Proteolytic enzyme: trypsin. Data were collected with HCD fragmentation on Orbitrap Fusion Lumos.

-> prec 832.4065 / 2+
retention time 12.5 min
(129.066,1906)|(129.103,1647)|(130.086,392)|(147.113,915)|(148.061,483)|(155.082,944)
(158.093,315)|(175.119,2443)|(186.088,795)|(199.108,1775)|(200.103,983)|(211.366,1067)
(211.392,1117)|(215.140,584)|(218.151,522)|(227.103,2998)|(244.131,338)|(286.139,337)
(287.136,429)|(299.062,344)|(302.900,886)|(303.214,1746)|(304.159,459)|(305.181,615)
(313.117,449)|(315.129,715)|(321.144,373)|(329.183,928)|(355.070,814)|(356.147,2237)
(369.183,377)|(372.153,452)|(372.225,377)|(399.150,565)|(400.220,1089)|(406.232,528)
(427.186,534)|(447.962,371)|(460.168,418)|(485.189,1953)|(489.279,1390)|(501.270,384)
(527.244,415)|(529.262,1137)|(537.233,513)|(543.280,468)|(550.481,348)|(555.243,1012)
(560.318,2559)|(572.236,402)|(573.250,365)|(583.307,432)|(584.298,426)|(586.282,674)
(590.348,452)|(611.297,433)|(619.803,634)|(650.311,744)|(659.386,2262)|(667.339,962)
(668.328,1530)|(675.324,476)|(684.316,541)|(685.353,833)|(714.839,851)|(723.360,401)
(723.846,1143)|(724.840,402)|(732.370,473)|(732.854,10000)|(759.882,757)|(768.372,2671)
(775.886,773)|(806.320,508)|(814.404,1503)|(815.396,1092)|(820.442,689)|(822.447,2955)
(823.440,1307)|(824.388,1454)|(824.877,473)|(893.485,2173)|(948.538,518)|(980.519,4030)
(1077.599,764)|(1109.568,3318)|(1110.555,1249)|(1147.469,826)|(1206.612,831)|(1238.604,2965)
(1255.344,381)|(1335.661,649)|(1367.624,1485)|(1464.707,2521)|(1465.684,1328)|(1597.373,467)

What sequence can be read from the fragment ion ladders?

The 2+ precursor ion, m/z 832.4065, has neutral mass 1662.798 Da.

y ladder from the C-terminus, baseline water + proton = 19.018:
y1 175.119: +156.101 = R
y2 303.214: +128.095 = K
y ion 489.279: +186.065 = a gap (could be W, or A + D, or E + G, in either order)
y ion 560.318: +71.039 = A
y ion 659.386: +99.068 = V
y ion 822.447: +163.061 = Y
y ion 893.485: +71.038 = A
y ion 980.519: +87.034 = S
y ion 1109.568: +129.049 = E
y ion 1238.604: +129.036 = E
y ion 1464.707: +226.103 = a gap (could be E + P, in either order)
From the final y ion to the whole peptide (MH+): 199.10 = a gap (could be A + Q, in either order)

Beginning at a proton (1.007), read the b ions from the N-terminus:
b ion 129.066: +128.059 = a gap (could be Q, or A + G, in either order)
b ion 200.103: +71.037 = A
b ion 555.243: +355.140 = residues left unassigned

Result: [128.059]A[226.103]EESAYVA[186.065]KR, incomplete where a mass is shown.

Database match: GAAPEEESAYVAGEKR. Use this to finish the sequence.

128.059 = GA (calculated 128.059)
226.103 = PE (calculated 226.095)
186.065 = GE (calculated 186.064)
Total: 1662.785 Da calculated, 1662.798 Da from the precursor.

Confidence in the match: very strong, 99%
Marked peaks: y1 175.119, y2 303.214, y4 489.279, y5 560.318, y6 659.386, y7 822.447, y8 893.485, y9 980.519, y10 1109.568, y11 1238.604, y11^2 619.803, y13 1464.707, y13^2 732.854, y14^2 768.372, b2 129.066, b3 200.103, b6 555.243, y1-NH3 158.093, y11-NH3^2 611.297, y12-H2O^2 675.324, y13-H2O^2 723.846, b6-H2O 537.233, a6 527.244, internal-PE-CO 199.108, internal-PE 227.103, internal-PEE 356.147, internal-APEE 427.186, internal-PEEE 485.189